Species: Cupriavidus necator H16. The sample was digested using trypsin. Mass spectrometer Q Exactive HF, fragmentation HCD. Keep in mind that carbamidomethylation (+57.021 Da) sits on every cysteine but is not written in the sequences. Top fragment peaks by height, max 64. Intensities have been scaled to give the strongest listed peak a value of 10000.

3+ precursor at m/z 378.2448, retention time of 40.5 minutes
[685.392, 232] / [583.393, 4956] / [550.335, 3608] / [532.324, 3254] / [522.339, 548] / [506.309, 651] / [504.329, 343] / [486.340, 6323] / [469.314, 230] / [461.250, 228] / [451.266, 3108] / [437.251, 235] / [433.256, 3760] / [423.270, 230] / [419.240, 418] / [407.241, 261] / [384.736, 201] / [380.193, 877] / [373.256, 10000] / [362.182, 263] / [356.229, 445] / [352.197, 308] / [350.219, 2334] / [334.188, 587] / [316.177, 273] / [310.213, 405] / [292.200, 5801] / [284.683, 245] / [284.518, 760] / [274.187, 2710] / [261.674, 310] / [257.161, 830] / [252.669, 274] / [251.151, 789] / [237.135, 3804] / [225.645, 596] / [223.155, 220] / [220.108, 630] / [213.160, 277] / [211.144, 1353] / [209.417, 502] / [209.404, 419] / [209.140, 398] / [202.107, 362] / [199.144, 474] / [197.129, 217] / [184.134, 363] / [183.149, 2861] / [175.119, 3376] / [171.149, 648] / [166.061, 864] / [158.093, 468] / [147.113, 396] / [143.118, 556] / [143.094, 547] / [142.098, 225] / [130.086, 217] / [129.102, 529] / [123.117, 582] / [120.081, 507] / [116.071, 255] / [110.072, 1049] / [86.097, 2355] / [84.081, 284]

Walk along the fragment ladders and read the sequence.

Given a precursor m/z of 378.2448 and a charge of 3+, the neutral mass equals 1131.713 Da.

y ions in order from the C-terminus, measured from water plus a proton (19.018):
y1 175.119: +156.101 = R
y2 274.187: +99.068 = V
y3 373.256: +99.069 = V
y4 486.340: +113.084 = L/I
y5 583.393: +97.053 = P
Step from the final y ion to the whole peptide (MH+): 549.33 = a gap that this step does not resolve

Stepping through the b ions from the N-terminus, beginning from a proton (1.007):
b2 237.135: +236.128 = a gap, perhaps H + V
b3 350.219: +113.084 = L/I
b4 451.266: +101.047 = T
b5 550.335: +99.069 = V

Putting the steps together: [236.128 Da]LTVPLVVR. This is not a full sequence. L is written for L/I.

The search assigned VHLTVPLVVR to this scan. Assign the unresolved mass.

236.128 Da is VH, whose residues add up to 236.127.
Peptide mass: 1131.713 Da (calculated).

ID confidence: very high
Peak identities:
y3	373.256
y4	486.340
y5++	292.200
y5	583.393
b2	237.135
b4-H2O	433.256
b5	550.335
y1	175.119
b5-H2O	532.324
b4	451.266
PL-CO internal	183.149
y2	274.187
imm(L/I)	86.097
b3	350.219
PL internal	211.144
imm(H)	110.072
y2-NH3	257.161
HL internal	251.151
VV-CO internal	171.149
HLT-H2O internal	334.188
a5	522.339
VV internal	199.144
y1-NH3	158.093
y3-NH3	356.229
VPL internal	310.213
a2	209.140
HLT internal	352.197
LV internal	213.160
a4	423.270
y4-NH3	469.314
HL-CO internal	223.155
VP internal	197.129